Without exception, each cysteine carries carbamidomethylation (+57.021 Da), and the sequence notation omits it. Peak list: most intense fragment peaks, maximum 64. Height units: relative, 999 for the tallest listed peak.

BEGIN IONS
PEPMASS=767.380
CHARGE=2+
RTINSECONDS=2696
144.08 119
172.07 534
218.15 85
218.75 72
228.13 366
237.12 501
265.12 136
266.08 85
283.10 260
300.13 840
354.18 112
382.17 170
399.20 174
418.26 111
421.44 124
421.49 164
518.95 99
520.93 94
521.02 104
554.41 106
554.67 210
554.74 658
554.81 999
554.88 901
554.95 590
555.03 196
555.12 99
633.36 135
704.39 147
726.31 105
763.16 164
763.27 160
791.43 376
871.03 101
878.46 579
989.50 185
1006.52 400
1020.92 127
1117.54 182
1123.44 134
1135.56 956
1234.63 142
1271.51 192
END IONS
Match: [Carbamyl]-QQVEQSSASQTGIK 0.99
Theoretical neutral mass: 1532.7431 Da; Source protein: Serine/threonine-protein kinase WNK1 (WNK1, Q9H4A3); Observed mass: 1532.745 Da
Interpreted peaks:
y4: 418.26
y6: 633.36
y7: 704.39
y8: 791.43
y9: 878.46
y10: 1006.52
y11: 1135.56
y12: 1234.63
b1: 172.07
b2: 300.13
b3: 399.20
y10-NH3: 989.50
b2-NH3: 283.10
b3-NH3: 382.17
a1: 144.08
internal-QV: 228.13

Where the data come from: Organism(s): Homo sapiens. Recorded for this sample: strain: NB4; material: cells; medium: RPMI-1640; method: label-free nanoLC-MS/MS, Q Exactive, Top10 HCD. Digestion enzyme: trypsin. The peptide ions were fragmented by HCD.